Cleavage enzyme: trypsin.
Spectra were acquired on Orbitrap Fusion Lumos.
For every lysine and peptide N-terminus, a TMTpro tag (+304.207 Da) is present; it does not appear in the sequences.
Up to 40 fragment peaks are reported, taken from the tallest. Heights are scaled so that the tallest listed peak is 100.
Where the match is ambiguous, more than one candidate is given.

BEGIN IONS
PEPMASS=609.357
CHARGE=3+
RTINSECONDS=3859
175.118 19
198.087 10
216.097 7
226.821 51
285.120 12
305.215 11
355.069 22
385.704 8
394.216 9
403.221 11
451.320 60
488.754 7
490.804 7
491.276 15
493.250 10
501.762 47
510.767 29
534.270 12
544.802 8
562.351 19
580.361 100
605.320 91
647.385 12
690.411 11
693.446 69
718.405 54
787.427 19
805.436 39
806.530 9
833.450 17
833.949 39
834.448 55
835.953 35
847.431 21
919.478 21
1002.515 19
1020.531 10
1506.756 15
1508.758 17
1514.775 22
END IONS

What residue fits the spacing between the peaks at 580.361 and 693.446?
Delta = 113.085; match: leucine or isoleucine (L/I) (residue mass 113.084).

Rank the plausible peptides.
GENLSNTLIEK
Match probability: 0.99

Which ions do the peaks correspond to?
y2 580.36, b3 605.32, y3 693.45, y1 451.32, b4 718.41, b5 805.44, b6 919.48, b7-H2O 1002.52, y2-H2O 562.35, b5-H2O 787.43, b2 491.28, a4 690.41, tag ion 305.22, b7 1020.53, int NT-H2O 198.09, y4 806.53, int NT 216.10

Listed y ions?
y1, y2, y3 and y4.